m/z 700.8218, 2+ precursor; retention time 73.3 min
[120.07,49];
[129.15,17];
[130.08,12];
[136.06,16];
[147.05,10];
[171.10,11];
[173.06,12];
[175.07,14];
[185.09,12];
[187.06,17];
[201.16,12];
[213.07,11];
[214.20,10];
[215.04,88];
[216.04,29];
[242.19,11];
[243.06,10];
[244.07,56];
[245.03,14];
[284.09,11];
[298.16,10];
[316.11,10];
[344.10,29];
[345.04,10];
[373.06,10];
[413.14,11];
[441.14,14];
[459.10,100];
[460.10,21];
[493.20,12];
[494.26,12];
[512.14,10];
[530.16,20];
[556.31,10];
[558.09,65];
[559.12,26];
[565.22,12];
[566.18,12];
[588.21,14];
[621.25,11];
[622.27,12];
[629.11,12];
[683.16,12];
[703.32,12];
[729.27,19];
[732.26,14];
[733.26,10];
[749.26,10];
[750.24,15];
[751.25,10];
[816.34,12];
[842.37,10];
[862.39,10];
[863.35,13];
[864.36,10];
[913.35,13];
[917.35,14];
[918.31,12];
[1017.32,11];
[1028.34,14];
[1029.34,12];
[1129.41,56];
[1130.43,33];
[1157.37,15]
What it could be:
1. [+57.0215]-DAEDALYYLDR	more likely than not, 70%
2. D[+57.0215]AEDALYYLDR	less likely, 20%
Precursor neutral mass: 1399.629 Da
Interpreted peaks under the best match:
mz,ion
136.06,immonium Y
173.06,b1
175.07,y1
244.07,b2
373.06,b3
566.18,y4
729.27,y5
842.37,y6
913.35,y7
1028.34,y8
1029.34,y8+i
1157.37,y9

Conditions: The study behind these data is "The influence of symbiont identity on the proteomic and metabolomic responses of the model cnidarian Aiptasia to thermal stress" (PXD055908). The sample is from Exaiptasia diaphana. Host fraction separated from symbionts by centrifugation, freeze-dried; proteins from metabolite-extraction pellet by filter-aided prep (SDC, reduction, alkylation, trypsin), C18 desalting; nanoLC C18 gradient, Orbitrap Fusion Lumos DDA top-20 HCD, ion-trap MS2. Sample details: material: host tissue fraction (symbionts removed). Proteolysis: trypsin. Instrument: Orbitrap Fusion Lumos (fragmentation by HCD). Fragment m/z values are accurate only to about 0.5.